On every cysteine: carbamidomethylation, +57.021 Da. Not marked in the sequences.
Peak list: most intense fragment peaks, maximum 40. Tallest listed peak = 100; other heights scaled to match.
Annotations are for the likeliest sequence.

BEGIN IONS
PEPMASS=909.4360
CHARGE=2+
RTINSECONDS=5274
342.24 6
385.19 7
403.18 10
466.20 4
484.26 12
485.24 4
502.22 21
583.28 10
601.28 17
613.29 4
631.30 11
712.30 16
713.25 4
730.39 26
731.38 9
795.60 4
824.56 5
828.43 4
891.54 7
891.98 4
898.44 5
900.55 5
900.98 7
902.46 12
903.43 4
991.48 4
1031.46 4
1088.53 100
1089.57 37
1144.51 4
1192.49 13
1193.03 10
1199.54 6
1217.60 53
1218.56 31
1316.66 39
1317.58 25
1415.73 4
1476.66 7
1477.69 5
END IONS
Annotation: 342.24 [y3] | 385.19 [b4-H2O] | 403.18 [b4] | 484.26 [b5-H2O] | 502.22 [b5] | 583.28 [b6-H2O] | 601.28 [b6] | 712.30 [b7-H2O] | 713.25 [b7-H2O M+1] | 730.39 [b7] | 731.38 [b7 M+1] | 828.43 [y7] | 900.55 [precursor-H2O²⁺] | 991.48 [y8] | 1088.53 [y9] | 1089.57 [y9 M+1] | 1199.54 [y10-H2O] | 1217.60 [y10] | 1218.56 [y10 M+1] | 1316.66 [y11] | 1317.58 [y11 M+1] | 1415.73 [y12] | 1476.66 [b13] | 1477.69 [b13 M+1]
Best match: VSDTVVEPYNCVLSVH
Confidence in the match: 90%
Error: -5.0 ppm | Share of listed intensity explained: 82% | Cleavages seen: 7 of 15 | Cleavage: one end was not made by the enzyme | Residues the ladder does not order: V1-T4, N10-L13, S14-H16

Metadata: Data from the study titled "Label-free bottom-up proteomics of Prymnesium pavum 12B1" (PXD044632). Source organism: Prymnesium parvum. The sample: strain: 12B1; material: lyophilized cell pellet; extract: tryptic peptides (urea/SDS lysate). Cleavage enzyme: trypsin. Precursors were fragmented using CID; instrument: Orbitrap Fusion. Expect fragment mass errors of up to 0.5 m/z.